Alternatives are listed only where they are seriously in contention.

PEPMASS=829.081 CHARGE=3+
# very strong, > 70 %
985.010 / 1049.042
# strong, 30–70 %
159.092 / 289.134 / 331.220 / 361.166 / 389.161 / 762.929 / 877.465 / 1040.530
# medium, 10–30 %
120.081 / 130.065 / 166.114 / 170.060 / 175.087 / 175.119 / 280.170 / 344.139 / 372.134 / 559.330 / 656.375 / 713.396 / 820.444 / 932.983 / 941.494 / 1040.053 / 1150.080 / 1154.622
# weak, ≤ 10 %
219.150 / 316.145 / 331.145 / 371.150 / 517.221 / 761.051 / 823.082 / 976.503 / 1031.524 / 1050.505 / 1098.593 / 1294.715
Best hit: WW[Oxidation]QSQNDVNPVSLQLDLDRR, 90%
Modifications: oxidation on W2 | Formula: C108H165N33O35 | Monoisotopic mass: 2484.2146 Da | Matched intensity: 78% | Bond coverage: 12 of 19 | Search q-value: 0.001 | Taxon: Homo sapiens | Neutral mass: 2484.221 Da
Ion assignments: 985.010 -> y17(2+), 1049.042 -> y18(2+), 1040.530 -> y18-NH3(2+), 159.092 -> imm. W, 762.929 -> y13(2+), 361.166 -> a2, 331.220 -> y2, 389.161 -> b2, 877.465 -> y15(2+), 656.375 -> y11(2+), 166.114 -> y2(2+), 175.119 -> y1, 941.494 -> y16(2+), 820.444 -> y14(2+), 713.396 -> y12(2+), 932.983 -> y16-NH3(2+), 559.330 -> y4, 1150.080 -> y19(2+), 280.170 -> y4(2+), 1294.715 -> y11-NH3, 976.503 -> y17-NH3(2+), 823.082 -> prec-H2O(3+), 1098.593 -> y9-NH3, 517.221 -> b3, 371.150 -> b2-H2O

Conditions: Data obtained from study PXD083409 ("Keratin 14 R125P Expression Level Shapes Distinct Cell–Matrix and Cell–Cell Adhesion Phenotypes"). This one is from Homo sapiens. The sample: material: integrin adhesion complexes from keratinocytes; time: 72 h culture; extract: DTBP-crosslinked integrin adhesion complex isolation, in-gel trypsin digestion. Protein cleavage by trypsin. MS instrument: Q Exactive HF.